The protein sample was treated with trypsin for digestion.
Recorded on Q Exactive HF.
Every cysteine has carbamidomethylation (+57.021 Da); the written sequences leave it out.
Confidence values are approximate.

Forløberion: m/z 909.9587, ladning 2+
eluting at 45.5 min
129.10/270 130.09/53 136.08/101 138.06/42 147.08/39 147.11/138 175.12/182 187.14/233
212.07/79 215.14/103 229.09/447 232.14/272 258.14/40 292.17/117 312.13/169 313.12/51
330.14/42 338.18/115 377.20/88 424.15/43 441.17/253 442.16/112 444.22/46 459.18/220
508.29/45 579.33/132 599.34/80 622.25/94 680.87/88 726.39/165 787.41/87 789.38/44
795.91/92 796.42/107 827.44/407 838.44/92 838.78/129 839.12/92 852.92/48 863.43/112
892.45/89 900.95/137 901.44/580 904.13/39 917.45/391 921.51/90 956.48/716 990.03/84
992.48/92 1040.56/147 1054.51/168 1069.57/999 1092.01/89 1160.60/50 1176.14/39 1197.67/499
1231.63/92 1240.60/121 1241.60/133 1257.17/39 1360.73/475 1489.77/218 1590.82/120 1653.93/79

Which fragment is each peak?
y9 1069.57
y8 956.48
parent-17(2+) 901.44
y10 1197.67
y11 1360.73
b2 229.09
y7 827.44
b4-18 441.17
b4 459.18
y12 1489.77
y1 175.12
b3-18 312.13
y6 726.39
parent-18(2+) 900.95
b10 iso1 1241.60
y5 579.33
b10 1240.60
y13 1590.82
int. YK 292.17
y2 338.18
b4-17 442.16
b7 863.43
y13(2+) iso1 796.42
imm(Y) 136.08
b5 622.25
b8 992.48
y13(2+) 795.91
y11(2+) 680.87
y13-17(2+) 787.41
y10(2+) 599.34
b2-17 212.07
b3-17 313.12
y14(2+) 852.92
y4 508.29
b3 330.14

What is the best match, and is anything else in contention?
NNTEYKLETFAAVYR - 0.99
Probably mixed in: TITGFQTHSTPVLLAAGDRAELATEK/3 at m/z 909.81, with y1 147.11, b2 215.14, y3 377.20, y11 1160.60, y12 1231.63, y16 1653.93